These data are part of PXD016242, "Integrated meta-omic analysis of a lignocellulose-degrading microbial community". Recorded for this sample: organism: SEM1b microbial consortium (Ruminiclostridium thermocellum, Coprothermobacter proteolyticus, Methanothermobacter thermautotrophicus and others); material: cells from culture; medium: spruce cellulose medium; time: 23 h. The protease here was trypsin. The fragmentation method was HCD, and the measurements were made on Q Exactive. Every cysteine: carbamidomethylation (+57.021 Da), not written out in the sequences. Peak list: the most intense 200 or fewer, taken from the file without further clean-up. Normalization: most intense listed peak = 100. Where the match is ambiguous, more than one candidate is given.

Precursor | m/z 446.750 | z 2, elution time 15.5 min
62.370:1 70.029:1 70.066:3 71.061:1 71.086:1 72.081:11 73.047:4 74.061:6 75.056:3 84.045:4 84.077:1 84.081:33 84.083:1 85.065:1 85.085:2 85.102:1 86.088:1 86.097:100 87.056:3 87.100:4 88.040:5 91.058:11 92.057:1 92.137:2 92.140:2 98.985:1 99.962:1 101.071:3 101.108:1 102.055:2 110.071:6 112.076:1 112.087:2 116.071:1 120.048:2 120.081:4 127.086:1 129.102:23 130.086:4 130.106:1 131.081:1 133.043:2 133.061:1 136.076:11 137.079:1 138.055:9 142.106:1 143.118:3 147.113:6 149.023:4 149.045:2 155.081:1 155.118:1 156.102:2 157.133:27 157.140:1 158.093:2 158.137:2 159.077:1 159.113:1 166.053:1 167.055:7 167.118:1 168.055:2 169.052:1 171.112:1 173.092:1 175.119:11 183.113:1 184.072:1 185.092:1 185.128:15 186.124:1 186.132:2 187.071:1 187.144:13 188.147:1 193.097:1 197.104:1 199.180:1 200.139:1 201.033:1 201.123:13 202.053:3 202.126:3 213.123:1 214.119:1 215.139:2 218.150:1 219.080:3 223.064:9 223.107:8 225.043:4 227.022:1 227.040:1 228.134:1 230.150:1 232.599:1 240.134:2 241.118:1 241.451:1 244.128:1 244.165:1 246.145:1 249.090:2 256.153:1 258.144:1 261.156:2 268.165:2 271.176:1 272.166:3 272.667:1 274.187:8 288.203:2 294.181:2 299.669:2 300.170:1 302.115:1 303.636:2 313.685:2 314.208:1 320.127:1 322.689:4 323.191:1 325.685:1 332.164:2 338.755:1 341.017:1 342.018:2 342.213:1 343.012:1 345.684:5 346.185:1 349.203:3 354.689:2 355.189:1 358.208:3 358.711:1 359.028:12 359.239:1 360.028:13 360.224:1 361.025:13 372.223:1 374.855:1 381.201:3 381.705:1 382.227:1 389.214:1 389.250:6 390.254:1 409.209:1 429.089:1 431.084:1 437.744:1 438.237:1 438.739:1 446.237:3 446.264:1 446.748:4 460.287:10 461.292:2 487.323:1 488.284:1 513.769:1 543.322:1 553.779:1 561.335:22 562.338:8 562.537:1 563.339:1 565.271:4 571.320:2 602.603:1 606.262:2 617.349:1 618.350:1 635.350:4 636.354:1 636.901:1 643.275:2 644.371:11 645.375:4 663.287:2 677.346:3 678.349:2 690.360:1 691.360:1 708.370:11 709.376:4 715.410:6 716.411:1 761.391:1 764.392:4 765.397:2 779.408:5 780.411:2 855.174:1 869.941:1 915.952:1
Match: LAM(ox)TATIR
Match confidence: near certain
Other contenders: none found
Modified residues: oxidation on M3
Molecular formula: C37H69N11O12S
Theoretical neutral mass: 891.4848 Da
Intensity explained: 44%
Bonds covered: 7 of 7
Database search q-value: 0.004
Precursor neutral mass: 891.485 Da
Order taken from the database: none
Assigned peaks: 86.097: imm. L/I, 157.133: a2, 561.335: y5, 185.128: b2, 708.370: y6, 644.371: y6-CH4SO, 175.119: y1, 460.287: y4, 562.338: y5 M+1, 389.250: y3, 715.410: y7-CH4SO, 74.061: imm. T, 779.408: y7, 345.684: y6-H2O(2+), 645.375: y6-CH4SO M+1, 322.689: y6-CH4SO(2+), 709.376: y6 M+1, 446.748: prec(2+), 87.100: imm. L/I M+1, 381.201: y7-H2O(2+), 272.166: y5-H2O(2+), 780.411: y7 M+1, 461.292: y4 M+1, 332.164: b3, 158.093: y1-NH3, 186.132: b2 M+1, 158.137: a2 M+1, 354.689: y6(2+), 268.165: b3-CH4SO, 288.203: y2, 112.087: imm. R-NH3, 271.176: y2-NH3, 716.411: y7-CH4SO M+1, 272.667: y5-H2O(2+) M+1, 355.189: y6(2+) M+1, 320.127: AM(ox)T internal, 346.185: y6-H2O(2+) M+1, 437.744: prec-H2O(2+), 438.237: prec-NH3(2+), 381.705: y7-H2O(2+) M+1, 543.322: y5-H2O, 323.191: y6-CH4SO(2+) M+1, 690.360: y6-H2O, 390.254: y3 M+1, 438.739: prec-NH3(2+) M+1, 372.223: y3-NH3, 761.391: y7-H2O, 563.339: y5 M+2, 167.118: b2-H2O, 302.115: AM(ox)T-H2O internal